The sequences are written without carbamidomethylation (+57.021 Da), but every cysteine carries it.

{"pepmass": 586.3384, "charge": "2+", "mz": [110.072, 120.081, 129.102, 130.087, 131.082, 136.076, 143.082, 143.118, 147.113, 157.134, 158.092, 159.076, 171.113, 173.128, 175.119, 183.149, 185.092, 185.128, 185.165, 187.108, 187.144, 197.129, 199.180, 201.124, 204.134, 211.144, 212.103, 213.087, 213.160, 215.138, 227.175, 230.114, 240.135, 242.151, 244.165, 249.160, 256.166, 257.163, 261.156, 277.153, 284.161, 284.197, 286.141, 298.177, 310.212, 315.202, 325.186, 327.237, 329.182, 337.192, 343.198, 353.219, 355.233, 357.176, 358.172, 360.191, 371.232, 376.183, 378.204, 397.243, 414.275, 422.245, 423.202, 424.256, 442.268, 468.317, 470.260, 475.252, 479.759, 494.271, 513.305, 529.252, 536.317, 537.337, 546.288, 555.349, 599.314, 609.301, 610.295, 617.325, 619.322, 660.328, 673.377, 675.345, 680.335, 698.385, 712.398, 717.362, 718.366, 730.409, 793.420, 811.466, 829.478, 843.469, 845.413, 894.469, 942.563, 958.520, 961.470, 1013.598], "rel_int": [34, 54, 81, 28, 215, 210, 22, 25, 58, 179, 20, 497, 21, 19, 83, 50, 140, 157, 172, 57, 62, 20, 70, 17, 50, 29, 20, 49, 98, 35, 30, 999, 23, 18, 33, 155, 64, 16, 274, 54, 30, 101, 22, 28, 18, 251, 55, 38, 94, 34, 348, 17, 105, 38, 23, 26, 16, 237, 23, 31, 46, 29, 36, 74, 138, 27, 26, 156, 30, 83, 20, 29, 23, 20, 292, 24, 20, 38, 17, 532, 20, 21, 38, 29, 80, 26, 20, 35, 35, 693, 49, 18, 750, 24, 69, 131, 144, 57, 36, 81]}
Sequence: SAAIVLAAVDGGK
Match probability: 99%
Modifications: none
Precursor mass error: +1.2 ppm
Matched intensity: 73%
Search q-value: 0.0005
Order not fixed by the main ion series: S1-A2
Explained peaks: 129.102 is y1-H2O, 130.087 is y1-NH3, 131.082 is a2, 143.082 is int AA, 143.118 is int AV-CO, 147.113 is y1, 157.134 is int AI-CO, 159.076 is b2, 171.113 is int AV, 185.128 is int AI, 185.165 is int IV-CO, 187.108 is y2-NH3, 204.134 is y2, 212.103 is b3-H2O, 213.160 is int IV, 230.114 is b3, 242.151 is int AAV, 256.166 is int AAI, 261.156 is y3, 284.197 is int AIV, 286.141 is int AVD, 315.202 is a4, 325.186 is b4-H2O, 343.198 is b4, 355.233 is int AAIV, 357.176 is int AAVD, 358.172 is y4-H2O, 376.183 is y4, 424.256 is b5-H2O, 442.268 is b5, 475.252 is y5, 537.337 is b6-H2O, 546.288 is y6, 555.349 is b6, 599.314 is y7-H2O, 617.325 is y7, 712.398 is y8-H2O, 730.409 is y8, 811.466 is y9-H2O, 829.478 is y9, 942.563 is y10, 1013.598 is y11

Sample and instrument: The study's record names Homo sapiens and Burkholderia thailandensis. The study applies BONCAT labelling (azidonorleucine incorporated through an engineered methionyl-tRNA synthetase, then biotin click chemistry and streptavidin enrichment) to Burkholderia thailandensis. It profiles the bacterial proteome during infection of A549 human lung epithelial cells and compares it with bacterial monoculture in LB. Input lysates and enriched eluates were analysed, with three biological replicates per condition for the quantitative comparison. Sample conditions: extract: total lysate (input); fraction: gel band 9. The digestion used trypsin. The data come from Q Exactive.